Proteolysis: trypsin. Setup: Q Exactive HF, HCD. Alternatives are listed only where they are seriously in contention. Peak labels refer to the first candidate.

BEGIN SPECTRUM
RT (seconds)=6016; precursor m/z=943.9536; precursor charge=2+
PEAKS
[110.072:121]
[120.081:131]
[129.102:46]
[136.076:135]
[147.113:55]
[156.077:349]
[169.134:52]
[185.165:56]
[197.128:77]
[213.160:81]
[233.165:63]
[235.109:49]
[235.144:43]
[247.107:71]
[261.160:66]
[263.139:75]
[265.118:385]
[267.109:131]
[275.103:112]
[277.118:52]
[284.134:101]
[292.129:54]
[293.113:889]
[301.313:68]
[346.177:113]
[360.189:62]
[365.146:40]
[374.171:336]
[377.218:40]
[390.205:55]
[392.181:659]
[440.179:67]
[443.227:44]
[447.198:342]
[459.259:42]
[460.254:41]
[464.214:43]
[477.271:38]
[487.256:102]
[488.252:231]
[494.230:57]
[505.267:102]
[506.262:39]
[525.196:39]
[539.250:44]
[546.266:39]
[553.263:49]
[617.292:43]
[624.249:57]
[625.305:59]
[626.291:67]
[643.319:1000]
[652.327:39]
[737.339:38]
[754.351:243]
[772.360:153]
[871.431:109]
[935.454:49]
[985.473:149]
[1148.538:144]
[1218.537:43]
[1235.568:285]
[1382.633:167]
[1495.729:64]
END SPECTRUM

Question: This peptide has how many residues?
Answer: The peptide has 15 residues.

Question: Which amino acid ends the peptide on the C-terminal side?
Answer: It is histidine (H).

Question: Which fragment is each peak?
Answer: imm H 110.072; imm F 120.081; imm Y 136.076; y1 156.077; int. PV-CO 169.134; int. VL-CO 185.165; int. PV 197.128; int. VL 213.160; int. LF-CO 233.165; int. FS 235.109; int. YV-CO 235.144; int. LF 261.160; int. YV 263.139; a2 265.118; y2-NH3 267.109; b2-H2O 275.103; y2 284.134; int. YQ 292.129; b2 293.113; int. PVY 360.189; int. SYN 365.146; b3-H2O 374.171; b3 392.181; y3 447.198; int. SYNV 464.214; a4 477.271; b4-H2O 487.256; int. PVYQ 488.252; b4 505.267; y4 546.266; y5-NH3 626.291; y5 643.319; b5 652.327; y6-H2O 754.351; y6 772.360; y7 871.431; y8 985.473; y9 1148.538; y10-NH3 1218.537; y10 1235.568; y11 1382.633; y12 1495.729

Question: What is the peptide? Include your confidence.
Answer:
1. EYVLFSYNVEPVYQH	confident

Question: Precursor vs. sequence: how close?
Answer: m/z (calc) = 943.9516; error = +2.1 ppm.